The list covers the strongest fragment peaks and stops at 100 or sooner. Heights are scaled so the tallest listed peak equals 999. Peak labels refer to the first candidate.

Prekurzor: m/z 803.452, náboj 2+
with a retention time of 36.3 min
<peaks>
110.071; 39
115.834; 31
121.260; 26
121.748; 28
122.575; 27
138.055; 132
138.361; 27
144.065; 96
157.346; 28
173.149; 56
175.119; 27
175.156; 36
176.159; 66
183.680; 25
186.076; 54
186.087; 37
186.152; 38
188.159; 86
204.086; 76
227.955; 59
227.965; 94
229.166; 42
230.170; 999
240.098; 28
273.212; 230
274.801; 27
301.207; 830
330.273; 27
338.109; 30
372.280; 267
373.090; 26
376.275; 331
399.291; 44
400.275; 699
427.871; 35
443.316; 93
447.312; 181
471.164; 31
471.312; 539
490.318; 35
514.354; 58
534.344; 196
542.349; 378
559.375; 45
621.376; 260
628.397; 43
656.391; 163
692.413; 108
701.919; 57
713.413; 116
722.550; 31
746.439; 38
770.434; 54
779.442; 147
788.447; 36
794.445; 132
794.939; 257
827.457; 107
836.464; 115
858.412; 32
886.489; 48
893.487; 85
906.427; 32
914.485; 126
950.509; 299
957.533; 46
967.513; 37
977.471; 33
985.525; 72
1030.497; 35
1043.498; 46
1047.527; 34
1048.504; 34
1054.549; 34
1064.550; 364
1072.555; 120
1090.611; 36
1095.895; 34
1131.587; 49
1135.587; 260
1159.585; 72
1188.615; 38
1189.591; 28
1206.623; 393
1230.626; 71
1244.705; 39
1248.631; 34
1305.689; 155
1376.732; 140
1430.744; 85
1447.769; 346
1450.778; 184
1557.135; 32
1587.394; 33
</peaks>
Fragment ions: 376.275: y_1 | 447.312: y_2 | 534.344: y_3 | 621.376: y_4 | 692.413: y_5 | 779.442: y_6 | 836.464: y_7 | 893.487: y_8 | 950.509: y_9 | 1064.550: y_10 | 1135.587: y_11 | 1206.623: y_12 | 1305.689: y_13 | 301.207: b_1 | 400.275: b_2 | 471.312: b_3 | 542.349: b_4 | 656.391: b_5 | 713.413: b_6 | 770.434: b_7 | 827.457: b_8 | 914.485: b_9 | 985.525: b_10 | 1072.555: b_11 | 1159.585: b_12 | 1230.626: b_13 | 1047.527: y_10-NH3 | 1188.615: y_12-H2O | 1189.591: y_12-NH3 | 967.513: b_10-H2O | 1054.549: b_11-H2O | 273.212: a_1 | 372.280: a_2 | 443.316: a_3 | 514.354: a_4 | 628.397: a_5 | 886.489: a_9 | 957.533: a_10 | 1131.587: a_12 | 794.445: p-H2O²⁺ | 794.939: p-NH3²⁺ | 186.087: internal AN | 230.170: tag ion
Peptide call: (+229.16)-AVAANGGGSASSAK(+229.16)
Match probability: 0.99
Could also be: none found
Molecular formula: C61[13C]8H118N18[15N]2O23
Bonds covered: 13 of 13
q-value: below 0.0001
Organism: Drosophila melanogaster
Stretches of unproven order: none

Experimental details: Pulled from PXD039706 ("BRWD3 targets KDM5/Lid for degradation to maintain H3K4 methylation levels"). Sample species: Drosophila melanogaster. The sample: material: embryos; time: 18-24 h after egg laying; extract: anti-HA immunoprecipitation; mixed conditions: BRWD3-HA IP and Oregon-R control IP, 3 replicates each. Digestion: trypsin. The measurements used Orbitrap Fusion as the mass spectrometer and HCD for fragmentation.